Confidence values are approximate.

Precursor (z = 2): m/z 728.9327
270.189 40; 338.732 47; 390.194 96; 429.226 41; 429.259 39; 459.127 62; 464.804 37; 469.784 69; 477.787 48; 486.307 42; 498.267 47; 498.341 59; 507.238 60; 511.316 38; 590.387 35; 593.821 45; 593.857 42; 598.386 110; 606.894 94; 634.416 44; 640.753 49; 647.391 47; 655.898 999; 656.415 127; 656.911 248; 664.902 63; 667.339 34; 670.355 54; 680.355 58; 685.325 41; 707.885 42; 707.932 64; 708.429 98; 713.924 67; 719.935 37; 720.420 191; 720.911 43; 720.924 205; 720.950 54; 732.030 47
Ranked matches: {"SAIRRLKELKDQ": "good"}
Molecular formula: C62H113N21O19
Cleavages seen: 4 of 11
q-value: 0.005
Source protein: Large ribosomal subunit protein eL43 (Rpl37a, P61514)
Location: 81-92
Protein's organism: Mus musculus
Precursor neutral mass: 1455.851 Da
Explained peaks:
390.194 → y3
477.787 → b8^2+
598.386 → b10^2+
655.898 → b11^2+
647.391 → b11-NH3^2+
719.935 → p-H2O^2+
720.420 → p-NH3^2+
720.924 → p-NH3^2+ 13C

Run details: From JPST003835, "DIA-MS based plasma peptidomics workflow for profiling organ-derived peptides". Sample origin: Mus musculus. The peptides went into the measurement without being digested by a protease. The experiment used timsTOF HT as its mass spectrometer.